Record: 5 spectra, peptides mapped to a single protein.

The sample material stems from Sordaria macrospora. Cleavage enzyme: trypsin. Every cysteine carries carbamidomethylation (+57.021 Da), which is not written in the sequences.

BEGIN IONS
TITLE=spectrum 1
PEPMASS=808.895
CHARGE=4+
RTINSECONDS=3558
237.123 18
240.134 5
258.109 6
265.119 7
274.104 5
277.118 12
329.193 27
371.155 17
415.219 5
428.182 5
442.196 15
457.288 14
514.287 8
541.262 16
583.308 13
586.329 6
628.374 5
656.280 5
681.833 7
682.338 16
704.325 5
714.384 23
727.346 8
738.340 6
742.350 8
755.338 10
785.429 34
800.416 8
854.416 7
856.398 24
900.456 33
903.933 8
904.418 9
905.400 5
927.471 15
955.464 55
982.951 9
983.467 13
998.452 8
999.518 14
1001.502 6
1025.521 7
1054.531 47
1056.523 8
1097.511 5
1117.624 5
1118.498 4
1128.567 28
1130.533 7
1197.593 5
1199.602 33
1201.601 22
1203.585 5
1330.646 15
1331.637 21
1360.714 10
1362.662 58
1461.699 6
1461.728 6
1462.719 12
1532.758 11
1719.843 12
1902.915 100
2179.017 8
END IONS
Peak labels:
329.193: y3
457.288: y4
586.329: y5
714.384: y7
785.429: y8
900.456: y9
999.518: y10
1128.567: y11
1199.602: y12
1362.662: y13
681.833: y13++
1461.728: y14
1532.758: y15
1902.915: y19
2179.017: y21
742.350: b6
856.398: b7
955.464: b8
1054.531: b9
1201.601: b10
1330.646: b11
1130.533: y22-H2O++
927.471: a8
258.109: EQ internal
274.104: SGE internal
277.118: FE internal
371.155: EPSG internal
442.196: PSGEA internal
541.262: PSGEAV internal
First choice: TVEQFHNVVFEPSGEAVYAEVDAGAEKPGR
Reliability: 99%

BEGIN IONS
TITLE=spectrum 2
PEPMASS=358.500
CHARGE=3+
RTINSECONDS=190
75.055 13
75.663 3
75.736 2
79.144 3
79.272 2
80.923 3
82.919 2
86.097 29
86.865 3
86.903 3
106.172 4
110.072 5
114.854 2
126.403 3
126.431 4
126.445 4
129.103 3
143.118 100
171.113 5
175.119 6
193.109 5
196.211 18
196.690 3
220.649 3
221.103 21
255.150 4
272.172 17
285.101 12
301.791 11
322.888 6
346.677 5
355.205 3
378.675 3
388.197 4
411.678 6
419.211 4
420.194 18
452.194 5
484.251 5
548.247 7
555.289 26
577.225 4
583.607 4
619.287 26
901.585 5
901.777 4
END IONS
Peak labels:
175.119: y1
272.172: y2
419.211: y3
548.247: y4
619.287: y5
378.675: y6++
452.194: y7++
171.113: b2
484.251: y4-CH4SO
555.289: y5-CH4SO
346.677: y6-CH4SO++
420.194: y7-CH4SO++
143.118: a2
285.101: M[+15.9949]H internal
86.097: L/I immonium
110.072: H immonium
First choice: GIM[+15.9949]HAEM[+15.9949]PR
Reliability: 99%

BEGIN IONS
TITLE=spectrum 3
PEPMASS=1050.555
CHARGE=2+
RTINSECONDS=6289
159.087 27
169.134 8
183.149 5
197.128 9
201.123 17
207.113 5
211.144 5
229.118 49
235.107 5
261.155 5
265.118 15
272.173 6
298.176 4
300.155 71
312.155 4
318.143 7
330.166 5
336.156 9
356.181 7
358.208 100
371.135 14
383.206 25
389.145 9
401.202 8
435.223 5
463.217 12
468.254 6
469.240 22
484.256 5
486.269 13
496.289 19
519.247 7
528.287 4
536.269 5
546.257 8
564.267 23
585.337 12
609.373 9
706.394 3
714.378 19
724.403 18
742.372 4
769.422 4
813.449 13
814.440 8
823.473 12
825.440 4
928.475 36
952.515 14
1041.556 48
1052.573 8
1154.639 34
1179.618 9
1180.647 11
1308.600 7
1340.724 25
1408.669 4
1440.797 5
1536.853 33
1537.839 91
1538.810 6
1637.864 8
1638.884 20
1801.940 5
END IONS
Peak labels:
261.155: y3
358.208: y4
486.269: y5
585.337: y6
714.378: y7
813.449: y8
928.475: y9
1041.556: y10
1154.639: y11
1340.724: y12
1536.853: y14
229.118: b2
300.155: b3
463.217: b4
564.267: b5
469.240: y5-NH3
546.257: b5-H2O
742.372: b7-H2O
201.123: a2
435.223: a4
536.269: a5
169.134: PV-CO internal
197.128: PV internal
207.113: AY-CO internal
235.107: AY internal
265.118: YT internal
298.176: TPV internal
318.143: AYT-H2O internal
336.156: AYT internal
383.206: PVW internal
484.256: TPVW internal
496.289: PVWI internal
609.373: PVWIL internal
724.403: PVWILD internal
First choice: DLAYTPVWILDVEVQPGGK
Reliability: 99%

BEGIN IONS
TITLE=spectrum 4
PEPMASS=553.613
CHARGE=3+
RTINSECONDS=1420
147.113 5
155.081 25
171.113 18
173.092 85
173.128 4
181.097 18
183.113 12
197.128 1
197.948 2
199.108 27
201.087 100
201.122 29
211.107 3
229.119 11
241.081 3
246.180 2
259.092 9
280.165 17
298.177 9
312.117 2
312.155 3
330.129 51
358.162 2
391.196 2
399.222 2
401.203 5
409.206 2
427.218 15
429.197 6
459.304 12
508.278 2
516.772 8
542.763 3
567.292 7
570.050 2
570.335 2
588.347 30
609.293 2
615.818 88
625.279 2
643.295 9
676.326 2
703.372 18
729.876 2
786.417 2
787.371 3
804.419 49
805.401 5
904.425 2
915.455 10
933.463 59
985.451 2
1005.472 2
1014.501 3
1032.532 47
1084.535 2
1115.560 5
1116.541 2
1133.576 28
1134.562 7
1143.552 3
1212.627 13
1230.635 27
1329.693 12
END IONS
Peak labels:
147.113: y1
246.180: y2
459.304: y4
588.347: y5
703.372: y6
804.419: y7
933.463: y8
1032.532: y9
516.772: y9++
1133.576: y10
567.292: y10++
1230.635: y11
615.818: y11++
1329.693: y12
729.876: y13++
201.087: b2
330.129: b3
429.197: b4
570.335: y5-H2O
786.417: y7-H2O
915.455: y8-H2O
1115.560: y10-H2O
1116.541: y10-NH3
1212.627: y11-H2O
312.117: b3-H2O
609.293: b6-H2O
173.092: a2
401.203: a4
171.113: PT-CO internal
173.128: TV-CO internal
181.097: PT-H2O internal
183.113: TV-H2O internal
197.128: VP internal
199.108: PT internal
201.122: TV internal
211.107: EV-H2O internal
229.119: EV internal
241.081: EE-H2O internal
259.092: EE internal
280.165: VPT-H2O internal
298.177: VPT internal
358.162: EEV internal
427.218: EVPT internal
643.295: PTVETD internal
First choice: AEEVPTVETDEGRVK
Reliability: 99%

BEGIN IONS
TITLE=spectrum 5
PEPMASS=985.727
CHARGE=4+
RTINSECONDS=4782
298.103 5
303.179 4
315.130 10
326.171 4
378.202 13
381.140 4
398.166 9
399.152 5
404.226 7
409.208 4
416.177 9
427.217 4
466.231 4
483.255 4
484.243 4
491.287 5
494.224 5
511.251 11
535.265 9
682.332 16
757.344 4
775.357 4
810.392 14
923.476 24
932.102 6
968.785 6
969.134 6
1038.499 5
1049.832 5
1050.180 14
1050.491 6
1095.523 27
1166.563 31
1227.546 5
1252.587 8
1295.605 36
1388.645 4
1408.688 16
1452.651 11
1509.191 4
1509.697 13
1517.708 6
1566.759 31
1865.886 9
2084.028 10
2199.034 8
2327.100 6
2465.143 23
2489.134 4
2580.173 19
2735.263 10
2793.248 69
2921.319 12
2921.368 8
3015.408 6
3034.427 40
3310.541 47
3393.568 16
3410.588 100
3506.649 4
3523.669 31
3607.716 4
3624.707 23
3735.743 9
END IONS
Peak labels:
303.179: y3
404.226: y4
535.265: y5
682.332: y6
810.392: y7
923.476: y8
1038.499: y9
1095.523: y10
1166.563: y11
1295.605: y12
1408.688: y13
1566.759: y15
2084.028: y20
2199.034: y21
2465.143: y23
2580.173: y24
2793.248: y27
2921.368: y28
3034.427: y29
1517.708: y29++
1049.832: y30+++
3310.541: y31
315.130: b3
416.177: b4
1509.191: b29++
1388.645: y27-NH3++
1452.651: y28-NH3++
3393.568: y32-H2O
3506.649: y33-H2O
3607.716: y34-H2O
298.103: b3-NH3
398.166: b4-H2O
399.152: b4-NH3
511.251: b5-H2O
775.357: b7-H2O
378.202: ITY internal
491.287: ITYL internal
1509.697: b29++ isotope
First choice: GQETITYLLQGGVDHEDFAGNKGTIEAGDLQFMTAGR
Reliability: 99%

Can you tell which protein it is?
Pirin (SMACR_08247, A0A8S8ZRB2).

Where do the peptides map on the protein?
GQETITYLLQGGVDHEDFAGNKGTIEAGDLQFMTAGR (155-191), GIMHAEMPR (192-200), AEEVPTVETDEGRVK (233-247), DLAYTPVWILDVEVQPGGK (263-281), TVEQFHNVVFEPSGEAVYAEVDAGAEKPGR (313-342).

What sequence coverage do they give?
The peptides include 110 of the 399 residues of the protein (28%).